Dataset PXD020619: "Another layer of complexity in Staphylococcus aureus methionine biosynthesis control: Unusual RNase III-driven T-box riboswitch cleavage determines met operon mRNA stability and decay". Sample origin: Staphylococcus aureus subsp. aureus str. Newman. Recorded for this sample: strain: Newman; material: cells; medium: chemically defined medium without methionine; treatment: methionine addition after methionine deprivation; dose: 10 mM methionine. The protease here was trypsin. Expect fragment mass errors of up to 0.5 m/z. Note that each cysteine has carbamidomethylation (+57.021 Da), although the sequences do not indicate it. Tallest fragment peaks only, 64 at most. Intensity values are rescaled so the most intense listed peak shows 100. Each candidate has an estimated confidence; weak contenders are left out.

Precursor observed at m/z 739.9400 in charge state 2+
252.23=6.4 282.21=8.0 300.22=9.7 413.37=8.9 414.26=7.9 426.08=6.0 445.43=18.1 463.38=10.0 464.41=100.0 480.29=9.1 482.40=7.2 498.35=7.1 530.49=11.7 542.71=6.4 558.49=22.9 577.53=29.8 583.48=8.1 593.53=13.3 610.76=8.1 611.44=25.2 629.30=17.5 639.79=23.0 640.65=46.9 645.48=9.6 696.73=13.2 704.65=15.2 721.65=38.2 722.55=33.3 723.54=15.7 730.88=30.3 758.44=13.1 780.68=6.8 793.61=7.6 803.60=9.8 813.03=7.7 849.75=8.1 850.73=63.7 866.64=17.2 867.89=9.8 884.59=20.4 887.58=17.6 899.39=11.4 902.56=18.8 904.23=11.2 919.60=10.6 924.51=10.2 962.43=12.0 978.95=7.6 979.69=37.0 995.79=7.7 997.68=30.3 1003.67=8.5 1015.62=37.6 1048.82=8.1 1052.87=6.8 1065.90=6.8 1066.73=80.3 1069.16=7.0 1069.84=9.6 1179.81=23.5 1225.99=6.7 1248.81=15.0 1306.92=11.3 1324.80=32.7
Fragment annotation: y4 (464.41); y5 +L (577.53); y7 +LC (850.73); y7²⁺ (426.08); y8 +E (979.69); y9 +S (1066.73); y10 +L (1179.81); b3 +LSV (300.22); b4 +L (413.37); b6 +SE (629.30); b8 +LC (902.56); b9 +L (1015.62); b12 +PLV (1324.80); b3-H2O (282.21); b5-H2O (482.40); b6-H2O (611.44); b8-H2O (884.59); b9-H2O (997.68); b12-H2O (1306.92); prec-H2O²⁺ (730.88)
Peptide call: LSVLSELCLPLVK(+8.01) - 99%
Formula: C61[13C]6H119N13[15N]2O19S
Monoisotopic mass: 1477.8669 Da
Intensity explained: 52%
Cleavages seen: 7 of 12
Species: Staphylococcus aureus
Residues the ladder does not order: L1-V3, L7-C8, P10-V12